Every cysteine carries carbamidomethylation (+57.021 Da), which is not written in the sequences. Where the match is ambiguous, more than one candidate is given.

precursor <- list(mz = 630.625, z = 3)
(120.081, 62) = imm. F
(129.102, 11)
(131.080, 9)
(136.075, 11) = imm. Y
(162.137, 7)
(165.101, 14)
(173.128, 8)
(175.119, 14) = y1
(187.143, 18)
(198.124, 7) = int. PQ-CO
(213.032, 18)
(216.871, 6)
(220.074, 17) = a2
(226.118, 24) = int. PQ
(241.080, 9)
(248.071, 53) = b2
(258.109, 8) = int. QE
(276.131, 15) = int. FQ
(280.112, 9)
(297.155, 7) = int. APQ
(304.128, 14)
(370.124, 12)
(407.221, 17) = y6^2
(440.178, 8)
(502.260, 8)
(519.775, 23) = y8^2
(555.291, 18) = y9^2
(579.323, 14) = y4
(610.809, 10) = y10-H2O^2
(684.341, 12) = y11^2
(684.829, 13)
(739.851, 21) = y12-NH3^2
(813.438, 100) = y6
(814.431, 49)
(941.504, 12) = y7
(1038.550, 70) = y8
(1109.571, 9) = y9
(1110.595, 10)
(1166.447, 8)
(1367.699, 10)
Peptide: SCFQEEAPQPHYQLR, confident, 99%
Mods: only the fixed ones
Chemical formula: C82H120N24O26S
Cleavages seen: 8 of 14
Neutral mass: 1888.853 Da
Residues whose order the peaks leave open: S1-C2, F3-Q4, P10-H11, Y12-L14

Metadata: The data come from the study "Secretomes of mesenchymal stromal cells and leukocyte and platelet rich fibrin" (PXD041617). The sample analysed here came from Homo sapiens. The sample: material: L-PRF conditioned medium; extract: conditioned medium, 3 kDa ultrafiltration. The protease used was trypsin. Instrument = LTQ Orbitrap Elite; fragmentation = HCD.